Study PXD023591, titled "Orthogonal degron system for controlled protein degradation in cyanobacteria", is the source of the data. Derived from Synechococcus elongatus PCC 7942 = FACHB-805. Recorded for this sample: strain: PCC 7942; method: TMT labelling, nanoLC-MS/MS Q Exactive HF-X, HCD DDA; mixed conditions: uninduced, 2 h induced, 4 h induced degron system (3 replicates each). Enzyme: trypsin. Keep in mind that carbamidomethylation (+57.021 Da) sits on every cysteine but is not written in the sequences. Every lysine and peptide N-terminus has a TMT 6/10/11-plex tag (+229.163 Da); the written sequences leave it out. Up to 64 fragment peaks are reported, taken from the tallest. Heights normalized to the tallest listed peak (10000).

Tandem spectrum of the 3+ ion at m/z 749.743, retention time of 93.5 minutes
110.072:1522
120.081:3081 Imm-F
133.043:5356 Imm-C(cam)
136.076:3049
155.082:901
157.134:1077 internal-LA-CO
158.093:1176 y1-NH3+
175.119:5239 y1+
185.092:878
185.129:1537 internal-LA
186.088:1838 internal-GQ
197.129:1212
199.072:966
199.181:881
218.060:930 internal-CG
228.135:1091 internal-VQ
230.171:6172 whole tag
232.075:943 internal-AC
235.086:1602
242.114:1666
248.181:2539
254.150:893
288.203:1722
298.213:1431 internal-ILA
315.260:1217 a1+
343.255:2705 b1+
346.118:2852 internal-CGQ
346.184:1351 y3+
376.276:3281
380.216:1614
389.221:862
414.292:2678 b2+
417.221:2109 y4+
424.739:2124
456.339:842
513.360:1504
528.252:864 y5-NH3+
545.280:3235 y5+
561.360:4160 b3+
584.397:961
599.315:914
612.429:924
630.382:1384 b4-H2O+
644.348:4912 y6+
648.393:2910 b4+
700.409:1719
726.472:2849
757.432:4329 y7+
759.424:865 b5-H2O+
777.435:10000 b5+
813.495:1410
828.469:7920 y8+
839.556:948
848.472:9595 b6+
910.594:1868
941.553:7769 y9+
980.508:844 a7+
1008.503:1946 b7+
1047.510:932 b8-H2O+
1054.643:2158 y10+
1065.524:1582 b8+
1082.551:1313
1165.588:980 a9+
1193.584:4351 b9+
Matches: {"LAFSEACGQILALVQAGNR": "99%"}
Theoretical neutral mass: 2246.2044 Da
Matched intensity: 73%
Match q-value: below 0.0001
Source protein: Methionine--tRNA ligase (metG, Q31P47)
Residues: 407-425
Stretches of unproven order: G17-N18